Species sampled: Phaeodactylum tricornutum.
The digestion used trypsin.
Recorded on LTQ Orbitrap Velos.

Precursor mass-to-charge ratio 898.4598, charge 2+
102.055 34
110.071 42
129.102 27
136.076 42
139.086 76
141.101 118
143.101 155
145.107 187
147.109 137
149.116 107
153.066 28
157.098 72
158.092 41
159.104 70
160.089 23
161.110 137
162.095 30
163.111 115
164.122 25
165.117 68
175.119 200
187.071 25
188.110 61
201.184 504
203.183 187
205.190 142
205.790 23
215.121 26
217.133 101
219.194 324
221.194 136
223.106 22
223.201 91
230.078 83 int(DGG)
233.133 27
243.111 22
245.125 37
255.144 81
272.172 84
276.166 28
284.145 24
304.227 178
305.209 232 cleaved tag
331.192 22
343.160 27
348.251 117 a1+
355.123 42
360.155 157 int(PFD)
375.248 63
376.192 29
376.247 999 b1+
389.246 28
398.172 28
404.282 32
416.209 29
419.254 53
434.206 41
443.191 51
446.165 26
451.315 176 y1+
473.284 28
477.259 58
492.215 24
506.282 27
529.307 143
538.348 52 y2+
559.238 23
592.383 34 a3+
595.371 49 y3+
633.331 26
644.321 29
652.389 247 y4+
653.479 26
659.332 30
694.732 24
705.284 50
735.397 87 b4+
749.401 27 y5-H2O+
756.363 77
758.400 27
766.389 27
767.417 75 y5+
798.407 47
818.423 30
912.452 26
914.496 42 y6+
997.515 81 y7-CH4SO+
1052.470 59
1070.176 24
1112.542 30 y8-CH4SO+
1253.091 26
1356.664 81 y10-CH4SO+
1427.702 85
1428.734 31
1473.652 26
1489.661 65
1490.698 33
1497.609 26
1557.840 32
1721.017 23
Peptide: (itraq8)-APFDM(ox)FDGGSK(itraq8)
Reliability: very high, 99%
PTMs: an iTRAQ 8-plex tag on the N-terminus, oxidation on M5 and an iTRAQ 8-plex tag on K11 | Molecular formula: C66[13C]14H122N18[15N]2O24S | Theoretical neutral mass: 1794.9072 Da | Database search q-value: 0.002 | Source protein: Histidine kinase/HSP90-like ATPase domain-containing protein (PHATRDRAFT_55230, B7GES3) | Organism: Phaeodactylum tricornutum | Measured neutral mass: 1794.905 Da